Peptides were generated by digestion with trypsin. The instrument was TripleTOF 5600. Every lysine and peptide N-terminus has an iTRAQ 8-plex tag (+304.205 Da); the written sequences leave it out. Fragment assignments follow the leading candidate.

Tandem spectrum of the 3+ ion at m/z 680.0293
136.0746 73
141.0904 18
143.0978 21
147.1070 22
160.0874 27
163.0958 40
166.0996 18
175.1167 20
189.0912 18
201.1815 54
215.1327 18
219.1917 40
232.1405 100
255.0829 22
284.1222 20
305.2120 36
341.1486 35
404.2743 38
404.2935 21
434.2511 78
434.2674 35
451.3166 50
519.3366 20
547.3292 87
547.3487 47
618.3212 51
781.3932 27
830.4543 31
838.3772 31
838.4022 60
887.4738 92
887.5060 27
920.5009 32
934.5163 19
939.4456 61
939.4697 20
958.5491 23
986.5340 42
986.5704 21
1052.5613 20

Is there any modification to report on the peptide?
No, there is none to report.

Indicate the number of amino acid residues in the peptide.
A total of 17 residues.

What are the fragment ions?
- 175.1167: y1
- 232.1405: y2
- 618.3212: y6
- 781.3932: y7
- 838.4022: y8
- 939.4456: y9
- 434.2511: b1
- 547.3487: b2
- 830.4543: b5
- 887.4738: b6
- 986.5340: b7
- 519.3366: a2
- 958.5491: a7
- 284.1222: internal PAD
- 136.0746: immonium Y
- 305.2120: intact tag

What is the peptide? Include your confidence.
ELPADGVITGYGTIDGR
Probability correct: 99%

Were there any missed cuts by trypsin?
None present.

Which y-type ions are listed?
y1, y2, y6, y7, y8 and y9.

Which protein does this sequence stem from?
Methylmalonyl-CoA carboxyltransferase (TEU_04755, A0A097QT96), residues 70 to 86.